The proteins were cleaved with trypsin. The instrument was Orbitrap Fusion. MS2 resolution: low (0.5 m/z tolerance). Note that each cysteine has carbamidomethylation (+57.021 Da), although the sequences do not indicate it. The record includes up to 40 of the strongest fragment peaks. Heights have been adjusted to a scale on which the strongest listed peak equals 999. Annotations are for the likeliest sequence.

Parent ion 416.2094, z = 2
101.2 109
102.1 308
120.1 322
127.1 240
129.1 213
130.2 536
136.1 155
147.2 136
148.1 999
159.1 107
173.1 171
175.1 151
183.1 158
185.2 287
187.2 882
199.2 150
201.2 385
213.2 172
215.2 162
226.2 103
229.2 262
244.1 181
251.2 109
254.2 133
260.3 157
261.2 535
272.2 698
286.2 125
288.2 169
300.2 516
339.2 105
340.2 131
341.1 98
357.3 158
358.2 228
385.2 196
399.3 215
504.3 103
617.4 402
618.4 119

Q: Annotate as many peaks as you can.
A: 148.1 = y1, 272.2 = b3, 261.2 = y2, 358.2 = y3-H2O, 385.2 = b4, 244.1 = a3, 173.1 = b2, 357.3 = a4, 254.2 = b3-H2O

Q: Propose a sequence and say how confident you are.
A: GDVIADLE, very strong, 99%

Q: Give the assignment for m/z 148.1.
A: At m/z 148.1: y1, corresponding to the last residue (E), charge 1+.